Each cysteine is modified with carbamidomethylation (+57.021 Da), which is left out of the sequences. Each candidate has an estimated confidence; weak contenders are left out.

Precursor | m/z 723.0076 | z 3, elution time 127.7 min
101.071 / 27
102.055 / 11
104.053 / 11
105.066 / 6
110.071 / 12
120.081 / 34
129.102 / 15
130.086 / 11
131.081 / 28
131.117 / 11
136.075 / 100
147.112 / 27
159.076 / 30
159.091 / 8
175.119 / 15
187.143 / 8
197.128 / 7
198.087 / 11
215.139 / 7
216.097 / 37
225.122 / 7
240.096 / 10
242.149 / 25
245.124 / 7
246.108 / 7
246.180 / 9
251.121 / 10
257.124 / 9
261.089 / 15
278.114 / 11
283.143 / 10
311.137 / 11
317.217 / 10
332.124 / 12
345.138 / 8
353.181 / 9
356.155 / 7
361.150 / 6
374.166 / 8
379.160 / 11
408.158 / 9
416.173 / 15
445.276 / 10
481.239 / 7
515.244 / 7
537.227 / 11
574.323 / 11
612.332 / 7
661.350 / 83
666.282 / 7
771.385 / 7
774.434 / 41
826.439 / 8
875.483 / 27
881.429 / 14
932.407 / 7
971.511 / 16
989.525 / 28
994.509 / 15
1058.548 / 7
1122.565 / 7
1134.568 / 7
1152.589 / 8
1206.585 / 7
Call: SASQYFMEAYNTISEQAVK, probability 99%
Modified residues: none
Calculated mass: 2165.9939 Da
Precursor error: +3.2 ppm
Explained intensity: 77%
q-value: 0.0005
Order taken from the database: S1-A2, F6-A9
Fragment matches:
- 147.11: y1 +K
- 246.18: y2 +V
- 317.22: y3 +A
- 445.28: y4 +Q
- 574.32: y5 +E
- 661.35: y6 +S
- 774.43: y7 +I
- 875.48: y8 +T
- 989.53: y9 +N
- 1152.59: y10 +Y
- 159.08: b2 +SA
- 246.11: b3 +S
- 374.17: b4 +Q
- 537.23: b5 +Y
- 129.10: y1-H2O
- 130.09: y1-NH3
- 971.51: y9-H2O
- 1134.57: y10-H2O
- 356.16: b4-H2O
- 666.28: b6-H2O
- 131.08: a2
- 187.14: int. TI-CO
- 197.13: int. TI-H2O
- 198.09: int. SQ-H2O
- 215.14: int. TI
- 216.10: int. SQ
- 261.09: int. ME
- 278.11: int. YN
- 283.14: int. YF-CO
- 311.14: int. YF
- 332.12: int. MEA
- 345.14: int. SEQ
- 361.15: int. SQY-H2O
- 379.16: int. SQY
- 408.16: int. FME
- 416.17: int. SEQA
- 101.07: imm. Q
- 102.06: imm. E
- 104.05: imm. M
- 120.08: imm. F
- 136.08: imm. Y

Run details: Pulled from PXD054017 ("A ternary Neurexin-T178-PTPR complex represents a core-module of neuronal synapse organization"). The study's record names Mus musculus and Rattus norvegicus. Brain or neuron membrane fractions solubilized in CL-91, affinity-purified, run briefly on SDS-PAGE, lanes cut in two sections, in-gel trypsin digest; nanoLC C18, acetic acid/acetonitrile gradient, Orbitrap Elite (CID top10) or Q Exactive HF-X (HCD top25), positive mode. Conditions of this sample: material: brain membrane fraction; treatment: none (input membranes); method: Q Exactive HF-X, HCD top25. Digested with trypsin. The fragmentation method was HCD.